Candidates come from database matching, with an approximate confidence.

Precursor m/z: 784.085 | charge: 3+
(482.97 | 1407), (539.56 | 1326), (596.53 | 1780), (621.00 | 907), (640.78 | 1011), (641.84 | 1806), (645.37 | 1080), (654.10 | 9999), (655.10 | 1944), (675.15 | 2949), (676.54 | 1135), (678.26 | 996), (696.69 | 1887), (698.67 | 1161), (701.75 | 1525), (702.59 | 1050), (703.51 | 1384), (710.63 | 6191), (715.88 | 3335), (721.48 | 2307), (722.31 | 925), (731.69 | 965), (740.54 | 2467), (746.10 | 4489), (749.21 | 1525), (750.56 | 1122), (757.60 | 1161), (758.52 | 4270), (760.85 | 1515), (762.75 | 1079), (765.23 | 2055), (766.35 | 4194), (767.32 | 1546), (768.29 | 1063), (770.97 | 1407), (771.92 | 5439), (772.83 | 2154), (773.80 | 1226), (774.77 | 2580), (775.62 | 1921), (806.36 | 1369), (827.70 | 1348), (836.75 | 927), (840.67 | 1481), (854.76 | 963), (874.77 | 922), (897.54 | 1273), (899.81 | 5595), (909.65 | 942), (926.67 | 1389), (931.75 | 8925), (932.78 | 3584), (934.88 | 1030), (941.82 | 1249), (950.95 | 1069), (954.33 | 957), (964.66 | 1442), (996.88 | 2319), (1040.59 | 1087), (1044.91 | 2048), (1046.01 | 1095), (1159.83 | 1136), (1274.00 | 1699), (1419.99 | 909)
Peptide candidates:
#1 DRPLEESHLNDLPYIQAIVK, confident, 99%
Theoretical neutral mass: 2349.2329 Da; Residues the ladder does not order: R2-E6, P13-Y14, I15-A17, I18-K20
Matched peaks: [(482.97, "b8++"), (539.56, "b9++"), (596.53, "b10++"), (654.10, "b11++"), (710.63, "b12++"), (740.54, "b6"), (746.10, "y19+++"), (762.75, "y13++"), (806.36, "y14++"), (827.70, "b7"), (840.67, "b14++"), (931.75, "y8"), (932.78, "y8 isotope"), (964.66, "b8"), (996.88, "b17++"), (1044.91, "y9"), (1046.01, "y9 isotope"), (1159.83, "y10"), (1274.00, "y11"), (1419.99, "b12")]

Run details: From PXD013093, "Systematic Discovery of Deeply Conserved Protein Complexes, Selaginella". The sample is from Selaginella moellendorffii. Sample conditions: run type: fraction series; material: green tissue; extract: native protein extract, size exclusion chromatography; fraction: SEC fraction 05. The peptides result from digestion with trypsin. Note that the instrument was Orbitrap Fusion Lumos. Fragments were measured at unit resolution, so match them within 0.5 m/z.